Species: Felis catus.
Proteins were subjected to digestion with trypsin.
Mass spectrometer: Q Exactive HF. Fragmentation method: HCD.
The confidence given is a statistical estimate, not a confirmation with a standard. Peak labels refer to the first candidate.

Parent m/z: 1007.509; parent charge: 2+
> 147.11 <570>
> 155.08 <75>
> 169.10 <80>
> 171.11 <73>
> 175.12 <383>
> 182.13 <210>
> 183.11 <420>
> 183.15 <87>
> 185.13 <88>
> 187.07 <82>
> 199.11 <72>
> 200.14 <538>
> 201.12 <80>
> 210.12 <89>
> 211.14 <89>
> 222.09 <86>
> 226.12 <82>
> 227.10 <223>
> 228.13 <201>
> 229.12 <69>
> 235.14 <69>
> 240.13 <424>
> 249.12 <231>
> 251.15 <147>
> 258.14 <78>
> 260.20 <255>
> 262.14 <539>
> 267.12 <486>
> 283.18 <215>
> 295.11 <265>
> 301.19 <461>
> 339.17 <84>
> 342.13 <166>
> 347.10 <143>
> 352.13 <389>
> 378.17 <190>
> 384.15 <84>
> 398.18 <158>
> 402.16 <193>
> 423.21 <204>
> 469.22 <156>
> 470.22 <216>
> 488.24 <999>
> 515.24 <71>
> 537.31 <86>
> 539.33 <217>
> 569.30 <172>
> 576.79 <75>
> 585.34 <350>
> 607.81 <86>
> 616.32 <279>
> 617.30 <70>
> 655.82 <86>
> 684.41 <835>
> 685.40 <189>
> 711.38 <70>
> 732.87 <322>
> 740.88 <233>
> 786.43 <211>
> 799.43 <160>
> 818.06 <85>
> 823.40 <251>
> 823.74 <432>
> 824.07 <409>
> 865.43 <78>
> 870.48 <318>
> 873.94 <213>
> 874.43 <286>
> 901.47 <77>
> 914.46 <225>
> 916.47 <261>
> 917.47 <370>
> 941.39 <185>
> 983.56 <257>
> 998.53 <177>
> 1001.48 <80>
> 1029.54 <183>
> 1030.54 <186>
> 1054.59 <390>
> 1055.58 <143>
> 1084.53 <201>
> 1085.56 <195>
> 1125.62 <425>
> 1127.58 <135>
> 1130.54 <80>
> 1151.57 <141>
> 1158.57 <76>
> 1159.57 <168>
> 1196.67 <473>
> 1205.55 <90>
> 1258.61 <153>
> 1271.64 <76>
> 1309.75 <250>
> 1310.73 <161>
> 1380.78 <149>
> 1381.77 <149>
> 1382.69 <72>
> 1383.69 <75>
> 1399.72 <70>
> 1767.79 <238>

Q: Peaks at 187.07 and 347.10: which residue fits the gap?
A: Observed 160.03, residue mass 160.03, matched to cysteine (C) with carbamidomethylation.

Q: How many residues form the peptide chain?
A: Peptide length = 20 residues.

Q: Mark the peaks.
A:
175.12 y1 +R
585.34 y5
684.41 y6 +V
799.43 y7 +D
870.48 y8 +A
983.56 y9 +L
1054.59 y10 +A
1125.62 y11 +A
1196.67 y12 +A
1309.75 y13 +L
1380.78 y14 +A
914.46 y18 2+
187.07 b2 +GE
347.10 b3 +C[Carbamidomethyl]

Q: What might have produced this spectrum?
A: GEC[Carbamidomethyl]SEAALAAALADVPELAR, probability 99%

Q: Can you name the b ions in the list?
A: b2 and b3.

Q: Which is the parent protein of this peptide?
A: 1,4-alpha-glucan-branching enzyme (GBE1, Q6T308), residues 8 to 27.